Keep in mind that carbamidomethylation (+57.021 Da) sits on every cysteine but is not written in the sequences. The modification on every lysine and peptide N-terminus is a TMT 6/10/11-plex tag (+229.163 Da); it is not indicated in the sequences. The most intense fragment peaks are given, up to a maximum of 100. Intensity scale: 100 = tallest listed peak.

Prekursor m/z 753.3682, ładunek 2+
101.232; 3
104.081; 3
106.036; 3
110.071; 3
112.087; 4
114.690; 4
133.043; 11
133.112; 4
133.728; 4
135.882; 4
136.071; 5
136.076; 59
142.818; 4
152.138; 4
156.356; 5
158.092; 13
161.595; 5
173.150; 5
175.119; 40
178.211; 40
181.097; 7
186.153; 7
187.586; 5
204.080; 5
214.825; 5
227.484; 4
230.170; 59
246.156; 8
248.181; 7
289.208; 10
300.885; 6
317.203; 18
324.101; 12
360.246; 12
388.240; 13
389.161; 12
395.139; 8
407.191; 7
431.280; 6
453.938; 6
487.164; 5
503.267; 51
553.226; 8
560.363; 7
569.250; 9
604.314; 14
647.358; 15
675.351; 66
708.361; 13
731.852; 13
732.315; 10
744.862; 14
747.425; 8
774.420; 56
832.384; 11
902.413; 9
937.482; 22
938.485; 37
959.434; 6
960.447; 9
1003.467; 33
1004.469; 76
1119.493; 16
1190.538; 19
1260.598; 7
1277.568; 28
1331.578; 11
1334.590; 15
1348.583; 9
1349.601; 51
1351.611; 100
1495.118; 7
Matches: {"SADTAVYYCAR": "99%"}
Chemical formula: C62[13C]4H101N16[15N]O21S | Monoisotopic mass: 1504.7183 Da | Precursor mass error: +2.3 ppm | Observed mass: 1504.722 Da
Peak identities: [(175.119, "y1"), (246.156, "y2"), (569.250, "y4"), (732.315, "y5"), (902.413, "y7"), (1003.467, "y8"), (317.203, "b1"), (388.240, "b2"), (503.267, "b3"), (604.314, "b4"), (675.351, "b5"), (774.420, "b6"), (937.482, "b7"), (158.092, "y1-NH3"), (389.161, "y3-NH3"), (289.208, "a1"), (360.246, "a2"), (647.358, "a5"), (395.139, "internal YCA"), (487.164, "internal YYC"), (112.087, "imm(R-NH3)"), (133.043, "imm(C(cam))"), (136.076, "imm(Y)"), (230.170, "cleaved tag")]

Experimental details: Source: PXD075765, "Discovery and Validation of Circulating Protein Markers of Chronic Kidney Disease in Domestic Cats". The origin of the sample is Felis catus. The study sought serum protein biomarkers for early detection of chronic kidney disease in domestic cats. Serum from cats with chronic kidney disease and healthy control cats was profiled by shotgun proteomics in two independent cohorts. Proteins were digested with trypsin. The data come from Orbitrap Fusion Lumos.